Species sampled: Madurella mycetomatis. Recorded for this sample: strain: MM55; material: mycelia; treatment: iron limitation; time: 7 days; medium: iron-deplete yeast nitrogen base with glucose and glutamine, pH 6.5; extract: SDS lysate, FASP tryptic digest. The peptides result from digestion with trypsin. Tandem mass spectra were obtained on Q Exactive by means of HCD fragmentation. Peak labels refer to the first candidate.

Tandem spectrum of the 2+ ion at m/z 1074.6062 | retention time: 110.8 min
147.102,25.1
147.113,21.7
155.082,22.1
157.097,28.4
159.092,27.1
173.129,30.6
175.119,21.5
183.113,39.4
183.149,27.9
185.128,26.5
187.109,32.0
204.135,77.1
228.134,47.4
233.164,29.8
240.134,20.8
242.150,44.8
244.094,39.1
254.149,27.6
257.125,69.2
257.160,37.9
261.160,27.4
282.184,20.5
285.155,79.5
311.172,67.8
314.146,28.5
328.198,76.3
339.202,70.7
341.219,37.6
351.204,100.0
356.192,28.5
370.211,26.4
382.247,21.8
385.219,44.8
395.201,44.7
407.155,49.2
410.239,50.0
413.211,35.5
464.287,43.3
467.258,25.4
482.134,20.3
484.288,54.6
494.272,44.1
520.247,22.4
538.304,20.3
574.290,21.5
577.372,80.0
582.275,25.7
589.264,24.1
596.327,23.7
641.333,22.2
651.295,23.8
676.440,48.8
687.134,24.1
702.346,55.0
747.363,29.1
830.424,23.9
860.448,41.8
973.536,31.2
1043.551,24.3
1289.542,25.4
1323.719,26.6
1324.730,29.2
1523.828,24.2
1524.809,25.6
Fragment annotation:
mz,ion
147.113,y(1)
204.135,y(2)
351.204,y(3)
464.287,y(4)
577.372,y(5)
676.440,y(6)
1323.719,y(11)
1523.828,y(13)
157.097,b(2)
228.134,b(3)
285.155,b(4)
356.192,b(5)
413.211,b(6)
187.109,y(2)-NH3
395.201,b(6)-H2O
494.272,b(7)-H2O
257.160,a(4)
328.198,a(5)
385.219,a(6)
257.125,internal AGAG
341.219,internal LQV
370.211,internal QLQ
407.155,internal YDQ
1324.730,y(11) 13C
Proposed peptide: GVAGAGVLSIYDQLQVLLFGK
Confidence: firm, 99%
Alternative assignments: none
Chemical formula: C100H162N24O28; Error: -0.6 ppm; Matched intensity: 48%; Bond coverage: 13 of 20; Organism: Madurella mycetomatis; Measured neutral mass: 2147.198 Da; Residues whose order the peaks leave open: G1-V2, V7-L8, S9-I10, Y11-Q15